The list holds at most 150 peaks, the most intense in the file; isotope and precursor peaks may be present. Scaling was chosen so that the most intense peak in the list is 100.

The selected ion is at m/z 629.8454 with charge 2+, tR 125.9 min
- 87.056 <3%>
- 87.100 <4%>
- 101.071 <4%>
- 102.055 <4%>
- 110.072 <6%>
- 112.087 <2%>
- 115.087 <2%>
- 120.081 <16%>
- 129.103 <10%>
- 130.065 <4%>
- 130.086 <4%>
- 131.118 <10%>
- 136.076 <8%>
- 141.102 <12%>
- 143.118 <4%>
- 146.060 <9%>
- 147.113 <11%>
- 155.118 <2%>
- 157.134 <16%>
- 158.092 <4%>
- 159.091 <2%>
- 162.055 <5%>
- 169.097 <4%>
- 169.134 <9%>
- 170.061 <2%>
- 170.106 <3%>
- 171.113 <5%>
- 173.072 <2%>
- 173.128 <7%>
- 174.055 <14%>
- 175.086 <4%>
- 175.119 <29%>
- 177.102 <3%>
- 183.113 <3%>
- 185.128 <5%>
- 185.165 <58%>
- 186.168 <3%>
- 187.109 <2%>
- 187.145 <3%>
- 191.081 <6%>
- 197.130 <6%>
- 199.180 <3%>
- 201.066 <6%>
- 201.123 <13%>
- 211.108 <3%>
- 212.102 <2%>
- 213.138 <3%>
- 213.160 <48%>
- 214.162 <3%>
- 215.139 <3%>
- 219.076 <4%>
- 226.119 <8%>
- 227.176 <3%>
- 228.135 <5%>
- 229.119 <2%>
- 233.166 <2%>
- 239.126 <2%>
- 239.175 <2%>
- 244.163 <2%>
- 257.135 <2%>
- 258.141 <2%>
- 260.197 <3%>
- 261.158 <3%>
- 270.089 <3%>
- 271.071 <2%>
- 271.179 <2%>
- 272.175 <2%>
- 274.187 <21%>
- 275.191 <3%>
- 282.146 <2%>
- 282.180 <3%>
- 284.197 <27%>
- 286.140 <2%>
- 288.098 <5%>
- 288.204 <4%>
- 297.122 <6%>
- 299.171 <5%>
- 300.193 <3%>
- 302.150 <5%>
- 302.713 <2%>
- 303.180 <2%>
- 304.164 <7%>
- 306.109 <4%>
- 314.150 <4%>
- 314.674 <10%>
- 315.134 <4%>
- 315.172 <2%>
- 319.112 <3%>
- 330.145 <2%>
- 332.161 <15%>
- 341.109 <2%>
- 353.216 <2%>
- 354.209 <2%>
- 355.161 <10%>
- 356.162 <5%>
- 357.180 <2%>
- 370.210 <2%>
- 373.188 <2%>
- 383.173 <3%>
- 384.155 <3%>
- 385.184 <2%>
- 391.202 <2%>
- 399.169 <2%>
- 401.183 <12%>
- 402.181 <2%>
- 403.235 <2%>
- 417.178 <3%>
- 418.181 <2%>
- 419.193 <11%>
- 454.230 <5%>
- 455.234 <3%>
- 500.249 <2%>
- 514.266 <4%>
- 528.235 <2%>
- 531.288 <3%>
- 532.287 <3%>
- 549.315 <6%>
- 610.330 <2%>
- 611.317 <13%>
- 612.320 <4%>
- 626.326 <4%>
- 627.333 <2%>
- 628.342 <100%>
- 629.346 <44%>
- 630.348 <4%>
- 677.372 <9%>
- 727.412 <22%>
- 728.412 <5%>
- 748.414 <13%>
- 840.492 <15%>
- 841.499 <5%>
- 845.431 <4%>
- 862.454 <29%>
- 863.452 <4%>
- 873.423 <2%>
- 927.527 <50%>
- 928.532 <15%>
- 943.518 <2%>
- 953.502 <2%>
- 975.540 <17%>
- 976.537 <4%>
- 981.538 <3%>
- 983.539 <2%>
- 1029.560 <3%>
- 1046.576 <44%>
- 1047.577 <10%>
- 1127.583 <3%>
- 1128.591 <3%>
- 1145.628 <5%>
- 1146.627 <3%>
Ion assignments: 927.527 y8 | 175.119 y1 | 727.412 y6 | 274.187 y2 | 840.492 y7 | 332.161 b2 | 928.532 y8 isotope | 611.317 y5-NH3 | 401.183 b3-H2O | 419.193 b3 | 314.674 y5++ | 355.161 int(PQE) | 304.164 a2 | 841.499 y7 isotope | 454.230 int(VPQE) | 728.412 y6 isotope | 356.162 int(PQE) isotope | 514.266 b4-H2O | 612.320 y5-NH3 isotope | 158.092 y1-NH3 | 314.150 b2-H2O | 101.071 imm(Q) | 102.055 imm(E) | 1127.583 y9-H2O | 1128.591 y9-H2O isotope | 300.193 int(SLV) | 531.288 y4 | 282.180 int(SLV-H2O) | 275.191 y2 isotope | 455.234 int(VPQE) isotope | 159.091 imm(W) | 403.235 y3 | 112.087 imm(R-NH3) | 610.330 y5-H2O | 357.180 int(QEV) | 391.202 a3
Proposed peptide: LW[+31.9898]SLVPQEVR
Assignment confidence: fairly confident
Close rivals: none
Theoretical neutral mass: 1257.6717 Da
Share of listed intensity explained: 27%
Backbone bonds with an ion: 8 of 9
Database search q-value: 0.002
Source protein: Large ribosomal subunit protein uL15 (rpl-27a, Q9BKU5)
Organism: Caenorhabditis elegans
Observed mass: 1257.676 Da

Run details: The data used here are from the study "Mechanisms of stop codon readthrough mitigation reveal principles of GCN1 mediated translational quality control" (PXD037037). Species listed for the study: Caenorhabditis elegans and Homo sapiens. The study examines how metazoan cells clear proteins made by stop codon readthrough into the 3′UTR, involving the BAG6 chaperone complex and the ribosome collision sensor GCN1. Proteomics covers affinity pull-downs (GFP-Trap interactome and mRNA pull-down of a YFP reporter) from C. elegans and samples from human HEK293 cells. The peptides come from proteins digested with trypsin. Spectra were recorded on Q Exactive HF using HCD fragmentation.